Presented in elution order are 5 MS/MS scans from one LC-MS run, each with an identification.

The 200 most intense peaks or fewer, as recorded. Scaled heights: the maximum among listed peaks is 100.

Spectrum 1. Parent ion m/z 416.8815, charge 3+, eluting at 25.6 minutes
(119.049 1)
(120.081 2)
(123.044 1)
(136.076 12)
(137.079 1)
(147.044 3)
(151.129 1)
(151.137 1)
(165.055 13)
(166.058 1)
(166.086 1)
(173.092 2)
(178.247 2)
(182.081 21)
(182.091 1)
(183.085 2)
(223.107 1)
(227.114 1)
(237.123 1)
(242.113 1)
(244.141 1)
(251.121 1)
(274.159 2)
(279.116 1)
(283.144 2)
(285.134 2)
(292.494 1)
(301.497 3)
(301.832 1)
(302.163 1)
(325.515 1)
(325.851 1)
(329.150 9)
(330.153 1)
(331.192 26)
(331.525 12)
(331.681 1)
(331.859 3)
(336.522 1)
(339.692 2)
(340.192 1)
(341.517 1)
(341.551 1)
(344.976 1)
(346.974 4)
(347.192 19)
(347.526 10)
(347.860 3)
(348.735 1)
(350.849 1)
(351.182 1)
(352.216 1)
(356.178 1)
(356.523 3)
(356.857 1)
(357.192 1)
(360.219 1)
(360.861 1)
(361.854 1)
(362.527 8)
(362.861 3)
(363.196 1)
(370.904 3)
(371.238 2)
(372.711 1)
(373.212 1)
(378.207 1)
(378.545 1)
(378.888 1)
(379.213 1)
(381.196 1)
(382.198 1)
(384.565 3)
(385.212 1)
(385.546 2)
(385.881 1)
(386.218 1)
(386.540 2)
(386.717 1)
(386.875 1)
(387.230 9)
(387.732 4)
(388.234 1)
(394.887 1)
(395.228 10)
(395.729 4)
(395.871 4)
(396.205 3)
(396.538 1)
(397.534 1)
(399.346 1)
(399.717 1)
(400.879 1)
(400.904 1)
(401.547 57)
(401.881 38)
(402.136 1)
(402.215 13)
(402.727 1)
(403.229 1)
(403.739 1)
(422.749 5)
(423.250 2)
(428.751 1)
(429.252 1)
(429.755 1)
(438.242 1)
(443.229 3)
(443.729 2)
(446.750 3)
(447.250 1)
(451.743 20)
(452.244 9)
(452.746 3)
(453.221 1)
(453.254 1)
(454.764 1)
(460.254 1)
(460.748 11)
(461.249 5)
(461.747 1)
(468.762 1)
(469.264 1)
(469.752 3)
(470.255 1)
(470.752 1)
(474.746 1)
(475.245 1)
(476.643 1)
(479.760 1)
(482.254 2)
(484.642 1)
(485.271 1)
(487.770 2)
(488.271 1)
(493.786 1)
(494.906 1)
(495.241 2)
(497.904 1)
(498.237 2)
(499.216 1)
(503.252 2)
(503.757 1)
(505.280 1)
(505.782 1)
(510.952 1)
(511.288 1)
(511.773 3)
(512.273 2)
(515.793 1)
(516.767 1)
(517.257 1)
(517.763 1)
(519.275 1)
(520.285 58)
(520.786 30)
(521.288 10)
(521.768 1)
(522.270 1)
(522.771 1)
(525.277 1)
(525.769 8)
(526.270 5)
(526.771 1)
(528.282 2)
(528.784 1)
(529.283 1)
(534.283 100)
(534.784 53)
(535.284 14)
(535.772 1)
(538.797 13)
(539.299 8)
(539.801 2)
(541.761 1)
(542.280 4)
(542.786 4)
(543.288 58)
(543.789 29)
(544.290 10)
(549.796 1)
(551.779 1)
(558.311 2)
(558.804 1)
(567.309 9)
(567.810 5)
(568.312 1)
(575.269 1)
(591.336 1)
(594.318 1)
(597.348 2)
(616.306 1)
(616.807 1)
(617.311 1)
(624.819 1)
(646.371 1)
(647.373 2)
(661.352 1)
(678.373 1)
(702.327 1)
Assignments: 120.081: imm(F) | 136.076: imm(Y) | 137.079: imm(Y) 13C | 182.081: y1 | 183.085: y1 13C | 227.114: b2-17 | 244.141: b2 | 274.159: b4^2 | 329.150: y2 | 330.153: y2 13C | 395.228: b6^2 | 395.729: b6^2 13C | 451.743: b7-18^2 | 452.244: b7-18^2 13C | 452.746: b7-18^2 13C2 | 460.748: b7^2 | 461.249: b7^2 13C | 461.747: b7^2 13C2 | 503.252: y7^2 | 503.757: y7^2 13C | 525.277: b8-18^2 | 525.769: b8-17^2 | 526.270: b8-17^2 13C | 526.771: b8-17^2 13C2 | 534.283: b8^2 | 534.784: b8^2 13C | 535.284: b8^2 13C2 | 624.819: precursor^2 | 661.352: b5 | 702.327: y5
Candidate sequences: {"SRFRNKMFY": 0.99}
Chemical formula: C57H85N17O13S; Precursor mass error: -0.5 ppm; Explained intensity: 32%; Bond coverage: 6 of 8; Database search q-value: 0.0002; Measured neutral mass: 1247.623 Da

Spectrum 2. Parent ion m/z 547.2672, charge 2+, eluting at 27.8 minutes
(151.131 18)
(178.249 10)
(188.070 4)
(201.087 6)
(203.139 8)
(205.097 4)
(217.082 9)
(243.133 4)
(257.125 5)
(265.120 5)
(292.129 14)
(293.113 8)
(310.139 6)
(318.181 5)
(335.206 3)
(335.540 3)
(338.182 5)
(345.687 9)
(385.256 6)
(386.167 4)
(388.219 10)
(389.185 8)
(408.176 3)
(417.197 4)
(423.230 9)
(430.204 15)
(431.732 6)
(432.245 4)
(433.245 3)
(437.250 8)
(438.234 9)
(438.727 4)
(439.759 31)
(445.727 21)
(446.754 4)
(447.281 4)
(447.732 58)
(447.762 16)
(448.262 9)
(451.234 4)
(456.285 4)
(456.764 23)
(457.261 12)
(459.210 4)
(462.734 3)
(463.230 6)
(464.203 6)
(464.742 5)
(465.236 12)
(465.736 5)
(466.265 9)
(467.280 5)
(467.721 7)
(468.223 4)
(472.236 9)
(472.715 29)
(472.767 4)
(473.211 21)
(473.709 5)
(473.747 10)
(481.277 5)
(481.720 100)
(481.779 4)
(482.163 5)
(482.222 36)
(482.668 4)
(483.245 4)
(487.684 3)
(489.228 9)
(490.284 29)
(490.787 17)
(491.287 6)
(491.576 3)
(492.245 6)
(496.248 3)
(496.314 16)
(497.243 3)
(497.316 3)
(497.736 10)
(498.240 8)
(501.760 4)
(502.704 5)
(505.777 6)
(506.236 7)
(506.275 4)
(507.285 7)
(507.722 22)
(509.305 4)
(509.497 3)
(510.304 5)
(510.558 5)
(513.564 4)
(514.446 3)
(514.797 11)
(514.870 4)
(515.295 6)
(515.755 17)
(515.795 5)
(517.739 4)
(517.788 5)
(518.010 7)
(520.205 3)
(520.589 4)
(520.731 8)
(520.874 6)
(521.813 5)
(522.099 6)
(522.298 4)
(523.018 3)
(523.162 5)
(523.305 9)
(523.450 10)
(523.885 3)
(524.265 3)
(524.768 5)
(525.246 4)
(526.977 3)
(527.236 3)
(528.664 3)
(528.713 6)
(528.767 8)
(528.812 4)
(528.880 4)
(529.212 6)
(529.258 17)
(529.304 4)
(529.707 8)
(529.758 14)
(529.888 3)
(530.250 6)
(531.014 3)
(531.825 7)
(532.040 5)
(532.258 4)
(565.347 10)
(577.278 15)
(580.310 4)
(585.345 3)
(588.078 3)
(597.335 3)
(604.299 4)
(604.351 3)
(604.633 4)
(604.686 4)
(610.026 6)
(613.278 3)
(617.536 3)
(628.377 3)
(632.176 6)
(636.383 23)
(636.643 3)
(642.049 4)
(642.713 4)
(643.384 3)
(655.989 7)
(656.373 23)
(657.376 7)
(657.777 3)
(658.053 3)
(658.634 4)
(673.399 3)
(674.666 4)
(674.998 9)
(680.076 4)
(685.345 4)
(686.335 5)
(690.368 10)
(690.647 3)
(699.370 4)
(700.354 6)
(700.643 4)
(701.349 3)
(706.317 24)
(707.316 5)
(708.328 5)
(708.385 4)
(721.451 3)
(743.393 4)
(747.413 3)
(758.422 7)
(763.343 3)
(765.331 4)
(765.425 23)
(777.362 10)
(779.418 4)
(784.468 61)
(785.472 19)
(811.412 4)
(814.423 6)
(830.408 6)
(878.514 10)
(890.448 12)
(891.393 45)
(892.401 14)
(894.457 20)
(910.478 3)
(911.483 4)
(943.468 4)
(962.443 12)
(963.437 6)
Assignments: 203.139: y2 | 257.125: int GQA | 386.167: int AEGQ | 388.219: y4 | 472.715: b9-18^2 | 481.720: b9^2 | 482.222: b9^2 13C | 506.236: b4 | 577.278: b5 | 706.317: b6 | 707.316: b6 13C | 763.343: b7 | 891.393: b8 | 892.401: b8 13C | 962.443: b9
Candidate sequences: {"GRYEAEGQAL": 0.99}
Chemical formula: C46H72N14O17; Precursor mass error: -0.1 ppm; Explained intensity: 19%; Bond coverage: 6 of 9; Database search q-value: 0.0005; From protein: Protein bicaudal D homolog 2 (BICD2, Q8TD16); Measured neutral mass: 1092.520 Da
Probably mixed in: SRADLIKQY/2 at m/z 547.30, with 310.139: y2 | 430.204: b4 | 438.234: y3 | 656.373: b6 | 784.468: b7

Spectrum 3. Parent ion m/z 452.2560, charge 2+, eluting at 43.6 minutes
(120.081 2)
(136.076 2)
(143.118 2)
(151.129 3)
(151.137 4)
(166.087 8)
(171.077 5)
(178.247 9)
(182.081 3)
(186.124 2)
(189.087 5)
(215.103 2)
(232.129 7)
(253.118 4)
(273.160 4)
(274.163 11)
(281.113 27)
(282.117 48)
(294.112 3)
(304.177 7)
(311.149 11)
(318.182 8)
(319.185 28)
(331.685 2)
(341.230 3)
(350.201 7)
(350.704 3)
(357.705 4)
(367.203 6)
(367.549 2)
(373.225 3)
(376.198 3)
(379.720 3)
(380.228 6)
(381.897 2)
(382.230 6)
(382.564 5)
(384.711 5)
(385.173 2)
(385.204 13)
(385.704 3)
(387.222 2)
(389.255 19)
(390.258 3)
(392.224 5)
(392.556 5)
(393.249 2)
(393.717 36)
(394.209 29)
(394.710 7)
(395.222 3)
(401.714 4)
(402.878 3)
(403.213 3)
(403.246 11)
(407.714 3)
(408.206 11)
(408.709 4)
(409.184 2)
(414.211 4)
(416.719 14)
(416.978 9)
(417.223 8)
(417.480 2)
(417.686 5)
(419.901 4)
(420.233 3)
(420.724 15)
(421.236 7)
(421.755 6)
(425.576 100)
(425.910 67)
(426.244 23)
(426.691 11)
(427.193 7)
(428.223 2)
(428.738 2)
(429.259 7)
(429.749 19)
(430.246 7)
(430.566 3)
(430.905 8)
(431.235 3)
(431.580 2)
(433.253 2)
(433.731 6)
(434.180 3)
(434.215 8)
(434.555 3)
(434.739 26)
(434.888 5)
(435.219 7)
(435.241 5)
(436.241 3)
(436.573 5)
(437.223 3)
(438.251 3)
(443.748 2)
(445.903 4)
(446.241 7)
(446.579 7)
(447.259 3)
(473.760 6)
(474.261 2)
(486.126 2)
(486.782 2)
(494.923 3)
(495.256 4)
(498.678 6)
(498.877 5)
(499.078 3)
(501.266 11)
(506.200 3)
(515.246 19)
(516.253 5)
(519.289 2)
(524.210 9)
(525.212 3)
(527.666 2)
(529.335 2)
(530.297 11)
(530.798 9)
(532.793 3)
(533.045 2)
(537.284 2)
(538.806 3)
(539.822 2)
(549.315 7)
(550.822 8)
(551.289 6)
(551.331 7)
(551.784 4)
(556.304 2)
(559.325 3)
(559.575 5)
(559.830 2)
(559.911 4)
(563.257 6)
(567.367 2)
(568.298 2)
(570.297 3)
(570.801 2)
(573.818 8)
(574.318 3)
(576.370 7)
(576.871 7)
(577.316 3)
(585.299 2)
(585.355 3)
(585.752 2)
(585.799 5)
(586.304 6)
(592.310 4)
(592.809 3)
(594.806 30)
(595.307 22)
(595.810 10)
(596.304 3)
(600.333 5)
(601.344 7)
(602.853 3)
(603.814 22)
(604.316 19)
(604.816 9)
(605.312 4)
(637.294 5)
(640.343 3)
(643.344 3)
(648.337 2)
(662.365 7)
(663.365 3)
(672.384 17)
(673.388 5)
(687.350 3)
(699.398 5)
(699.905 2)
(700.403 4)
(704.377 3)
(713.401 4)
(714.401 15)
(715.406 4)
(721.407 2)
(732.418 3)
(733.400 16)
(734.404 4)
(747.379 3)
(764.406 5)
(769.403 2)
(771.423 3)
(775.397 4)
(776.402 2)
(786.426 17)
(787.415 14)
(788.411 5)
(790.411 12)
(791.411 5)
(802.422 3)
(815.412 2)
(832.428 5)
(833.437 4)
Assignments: 120.081: imm(F) | 215.103: y2-17 | 232.129: y2 | 304.177: b2 | 384.711: b7-18^2 | 385.204: b7-17^2 | 385.704: b7-17^2 13C | 393.717: b7^2 | 403.246: b3 | 501.266: y5 | 600.333: y6 | 601.344: b5 | 672.384: b6 | 673.388: b6 13C | 769.403: b7-17 | 786.426: b7
Candidate sequences: {"FRVPTANV": 0.90}
Chemical formula: C41H66N12O11; Precursor mass error: +0.1 ppm; Explained intensity: 10%; Bond coverage: 5 of 7; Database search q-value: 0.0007; From protein: Glyceraldehyde-3-phosphate dehydrogenase (GAPDH, P04406); Measured neutral mass: 902.497 Da

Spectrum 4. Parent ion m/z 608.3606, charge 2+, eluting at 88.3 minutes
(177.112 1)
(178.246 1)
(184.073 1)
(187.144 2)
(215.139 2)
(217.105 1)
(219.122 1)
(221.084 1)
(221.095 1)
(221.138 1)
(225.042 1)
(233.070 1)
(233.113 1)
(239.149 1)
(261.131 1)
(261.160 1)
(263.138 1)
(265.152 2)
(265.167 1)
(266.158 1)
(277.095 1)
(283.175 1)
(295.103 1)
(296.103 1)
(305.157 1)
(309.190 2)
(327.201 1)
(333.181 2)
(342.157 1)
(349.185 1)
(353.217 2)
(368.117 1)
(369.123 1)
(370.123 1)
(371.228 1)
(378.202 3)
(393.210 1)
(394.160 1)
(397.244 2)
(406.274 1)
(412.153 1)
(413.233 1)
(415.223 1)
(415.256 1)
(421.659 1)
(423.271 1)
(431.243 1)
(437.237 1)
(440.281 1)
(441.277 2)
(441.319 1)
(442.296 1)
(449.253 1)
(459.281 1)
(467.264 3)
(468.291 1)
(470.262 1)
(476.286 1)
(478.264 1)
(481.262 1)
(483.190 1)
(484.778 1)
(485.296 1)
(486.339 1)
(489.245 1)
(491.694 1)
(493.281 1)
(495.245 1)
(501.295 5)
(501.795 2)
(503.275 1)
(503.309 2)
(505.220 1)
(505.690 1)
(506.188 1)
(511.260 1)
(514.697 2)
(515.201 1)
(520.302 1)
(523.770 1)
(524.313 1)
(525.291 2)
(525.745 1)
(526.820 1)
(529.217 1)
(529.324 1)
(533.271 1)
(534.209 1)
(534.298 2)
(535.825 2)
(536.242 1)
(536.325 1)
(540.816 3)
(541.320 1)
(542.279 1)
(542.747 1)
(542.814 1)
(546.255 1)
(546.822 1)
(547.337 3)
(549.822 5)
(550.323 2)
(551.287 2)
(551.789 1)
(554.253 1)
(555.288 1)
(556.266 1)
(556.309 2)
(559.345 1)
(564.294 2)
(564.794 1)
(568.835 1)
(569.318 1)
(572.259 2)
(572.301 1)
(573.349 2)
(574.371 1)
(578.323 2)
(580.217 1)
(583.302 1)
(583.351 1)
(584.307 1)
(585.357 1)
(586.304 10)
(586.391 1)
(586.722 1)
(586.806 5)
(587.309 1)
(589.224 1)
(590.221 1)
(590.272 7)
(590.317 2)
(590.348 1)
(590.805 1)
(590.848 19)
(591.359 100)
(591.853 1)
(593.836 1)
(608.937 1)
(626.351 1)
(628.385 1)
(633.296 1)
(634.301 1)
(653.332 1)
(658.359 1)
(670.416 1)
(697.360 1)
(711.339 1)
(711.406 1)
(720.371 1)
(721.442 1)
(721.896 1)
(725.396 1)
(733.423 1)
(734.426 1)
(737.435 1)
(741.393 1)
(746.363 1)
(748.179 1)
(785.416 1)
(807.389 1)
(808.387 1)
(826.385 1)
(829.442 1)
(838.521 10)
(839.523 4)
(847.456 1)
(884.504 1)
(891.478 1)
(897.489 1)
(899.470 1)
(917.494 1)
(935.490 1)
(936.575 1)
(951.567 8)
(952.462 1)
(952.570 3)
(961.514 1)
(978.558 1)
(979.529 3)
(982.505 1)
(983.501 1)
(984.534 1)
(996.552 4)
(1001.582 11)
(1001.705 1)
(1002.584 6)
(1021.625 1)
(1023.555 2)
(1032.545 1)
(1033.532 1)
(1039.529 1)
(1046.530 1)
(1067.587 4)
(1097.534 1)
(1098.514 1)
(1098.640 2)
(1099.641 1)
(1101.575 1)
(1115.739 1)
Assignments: 187.144: a2 | 215.139: b2 | 265.152: y2 | 266.158: y2 13C | 378.202: b3 | 476.286: b8^2 | 501.295: y8^2 | 501.795: y8^2 13C | 540.816: b9-18^2 | 541.320: b9-18^2 13C | 549.822: b9^2 | 550.323: b9^2 13C | 574.371: int PLHIL | 628.385: y5 | 721.442: int PLHILF | 725.396: b6 | 838.521: y7 | 839.523: y7 13C | 951.567: b8 | 952.570: b8 13C | 1001.582: y8 | 1002.584: y8 13C | 1098.640: b9 | 1099.641: b9 13C
Candidate sequences: {"TLYPLHILFV": 0.90}
Chemical formula: C62H94N12O13; Precursor mass error: +0.3 ppm; Explained intensity: 21%; Bond coverage: 6 of 9; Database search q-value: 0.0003; From protein: AP-1 complex subunit beta-1 (AP1B1, Q10567); Measured neutral mass: 1214.707 Da

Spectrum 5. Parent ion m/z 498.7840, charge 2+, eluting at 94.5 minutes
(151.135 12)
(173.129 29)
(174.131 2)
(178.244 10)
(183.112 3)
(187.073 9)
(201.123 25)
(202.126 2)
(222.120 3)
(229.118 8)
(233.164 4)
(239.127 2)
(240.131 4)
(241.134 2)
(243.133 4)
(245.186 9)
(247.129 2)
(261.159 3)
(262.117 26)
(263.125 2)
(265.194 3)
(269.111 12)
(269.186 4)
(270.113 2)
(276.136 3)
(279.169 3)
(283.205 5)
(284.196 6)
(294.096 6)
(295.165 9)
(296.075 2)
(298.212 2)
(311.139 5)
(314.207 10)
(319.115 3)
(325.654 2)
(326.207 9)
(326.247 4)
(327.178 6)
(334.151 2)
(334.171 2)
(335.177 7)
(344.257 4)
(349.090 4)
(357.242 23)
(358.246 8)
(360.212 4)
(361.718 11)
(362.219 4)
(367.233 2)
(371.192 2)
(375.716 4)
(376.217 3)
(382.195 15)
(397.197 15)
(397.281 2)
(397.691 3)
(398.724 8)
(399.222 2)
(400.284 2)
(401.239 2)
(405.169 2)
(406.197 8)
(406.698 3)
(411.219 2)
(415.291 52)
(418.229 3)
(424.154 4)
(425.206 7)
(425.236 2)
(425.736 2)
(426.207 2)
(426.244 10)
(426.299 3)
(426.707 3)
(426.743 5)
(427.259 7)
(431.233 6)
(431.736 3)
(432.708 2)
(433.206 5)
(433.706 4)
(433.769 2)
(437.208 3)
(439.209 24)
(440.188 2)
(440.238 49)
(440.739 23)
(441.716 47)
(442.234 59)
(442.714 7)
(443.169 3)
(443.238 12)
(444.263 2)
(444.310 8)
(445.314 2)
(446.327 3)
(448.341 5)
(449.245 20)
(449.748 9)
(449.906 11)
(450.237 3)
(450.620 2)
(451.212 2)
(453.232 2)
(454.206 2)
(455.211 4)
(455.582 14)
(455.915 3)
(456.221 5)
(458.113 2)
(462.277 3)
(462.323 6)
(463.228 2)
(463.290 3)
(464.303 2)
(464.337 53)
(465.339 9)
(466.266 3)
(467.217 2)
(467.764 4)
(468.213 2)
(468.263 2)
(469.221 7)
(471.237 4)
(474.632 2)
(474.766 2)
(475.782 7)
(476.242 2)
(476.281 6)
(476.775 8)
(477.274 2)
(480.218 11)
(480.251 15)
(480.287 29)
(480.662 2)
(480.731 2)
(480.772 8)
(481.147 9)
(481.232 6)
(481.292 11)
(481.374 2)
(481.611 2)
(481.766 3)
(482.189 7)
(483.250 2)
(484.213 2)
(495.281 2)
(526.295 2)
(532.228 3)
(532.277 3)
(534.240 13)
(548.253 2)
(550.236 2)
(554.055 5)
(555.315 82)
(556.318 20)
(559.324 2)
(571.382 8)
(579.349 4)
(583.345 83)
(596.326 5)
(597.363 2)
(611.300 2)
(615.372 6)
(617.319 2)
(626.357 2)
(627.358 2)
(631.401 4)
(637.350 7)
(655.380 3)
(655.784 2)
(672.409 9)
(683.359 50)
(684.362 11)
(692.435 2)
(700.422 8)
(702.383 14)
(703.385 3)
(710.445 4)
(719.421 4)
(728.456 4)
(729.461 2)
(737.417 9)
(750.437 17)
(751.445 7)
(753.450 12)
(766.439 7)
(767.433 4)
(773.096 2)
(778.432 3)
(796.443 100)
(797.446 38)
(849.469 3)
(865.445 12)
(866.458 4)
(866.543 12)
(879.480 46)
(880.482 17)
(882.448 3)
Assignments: 173.129: a2 | 174.131: a2 13C | 183.112: b2-18 | 201.123: b2 | 202.126: b2 13C | 314.207: b3 | 382.195: y3 | 401.239: b4 | 495.281: y4 | 596.326: y5 | 597.363: b6-18 | 615.372: b6 | 683.359: y6 | 684.362: y6 13C | 750.437: a7 | 751.445: a7 13C | 778.432: b7 | 796.443: y7 | 797.446: y7 13C
Candidate sequences: {"LSLSTLYSL": 0.90}
Chemical formula: C46H77N9O15; Precursor mass error: -0.5 ppm; Explained intensity: 19%; Bond coverage: 6 of 8; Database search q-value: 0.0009; From protein: RING finger protein unkempt homolog (UNK, Q9C0B0); Measured neutral mass: 995.553 Da
Probably mixed in: ALIEGVGILL/2 at m/z 499.32, with 245.186: y2 | 298.212: b3 | 415.291: y4 | 571.382: y6 | 583.345: b6 | 700.422: y7 | 753.450: b8

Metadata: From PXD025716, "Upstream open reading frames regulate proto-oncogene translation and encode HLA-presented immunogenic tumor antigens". The sample was taken from Homo sapiens. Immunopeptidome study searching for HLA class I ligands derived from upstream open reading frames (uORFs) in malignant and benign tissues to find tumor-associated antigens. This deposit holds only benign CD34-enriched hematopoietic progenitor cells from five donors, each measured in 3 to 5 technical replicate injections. Was there a digestion step? No, the peptides were measured without protease treatment. Fragmentation used: CID.